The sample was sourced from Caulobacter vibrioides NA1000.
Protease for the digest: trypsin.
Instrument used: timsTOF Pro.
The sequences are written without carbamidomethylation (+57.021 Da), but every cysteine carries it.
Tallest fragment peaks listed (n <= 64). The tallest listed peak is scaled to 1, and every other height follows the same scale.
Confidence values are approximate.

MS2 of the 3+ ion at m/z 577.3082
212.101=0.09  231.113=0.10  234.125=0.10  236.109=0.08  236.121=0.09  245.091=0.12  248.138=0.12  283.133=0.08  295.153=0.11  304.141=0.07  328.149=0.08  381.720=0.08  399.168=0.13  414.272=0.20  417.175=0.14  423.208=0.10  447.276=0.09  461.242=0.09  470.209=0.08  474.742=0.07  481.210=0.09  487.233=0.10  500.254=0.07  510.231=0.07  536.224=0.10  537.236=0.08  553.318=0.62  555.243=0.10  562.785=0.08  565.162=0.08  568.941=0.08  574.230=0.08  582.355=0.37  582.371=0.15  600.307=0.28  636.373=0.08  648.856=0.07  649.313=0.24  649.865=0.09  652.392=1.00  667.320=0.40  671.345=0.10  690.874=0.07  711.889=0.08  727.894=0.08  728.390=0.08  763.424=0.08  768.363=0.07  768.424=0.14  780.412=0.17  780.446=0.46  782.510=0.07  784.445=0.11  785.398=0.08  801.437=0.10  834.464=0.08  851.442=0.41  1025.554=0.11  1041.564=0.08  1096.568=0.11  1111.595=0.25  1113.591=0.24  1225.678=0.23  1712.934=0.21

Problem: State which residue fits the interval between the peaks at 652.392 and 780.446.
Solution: gap=128.054; residue=glutamine (Q); residue mass=128.059

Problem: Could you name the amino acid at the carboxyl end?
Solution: Arginine, i.e. R.

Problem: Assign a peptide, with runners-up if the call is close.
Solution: QFGTAIANFQVLQHR
Match probability: 99%

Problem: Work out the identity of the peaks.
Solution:
652.39  y5+
553.32  y4+
780.45  y6+
600.31  b6-H2O+
1225.68  y10+
417.18  b4-NH3+
248.14  a2+
295.15  y2-NH3+
801.44  y14++
423.21  y3-NH3+
487.23  b5-H2O+
671.35  b7-H2O+
1041.56  y8+
728.39  y13++ 13C
763.42  y6-NH3+
727.89  y13++
785.40  b8-H2O+
648.86  y11++
690.87  y12-NH3++

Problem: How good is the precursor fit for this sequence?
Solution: Theoretical m/z = 577.3093, thus error = -1.9 ppm.

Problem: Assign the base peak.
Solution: m/z 652.392 = y5+; the last 5 residues (VLQHR), charge 1+.

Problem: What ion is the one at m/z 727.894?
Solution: The ion y13++ gives the peak at m/z 727.894; it corresponds to the last 13 residues (GTAIANFQVLQHR), charge 2+.

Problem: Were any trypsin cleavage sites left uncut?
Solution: The peptide contains none.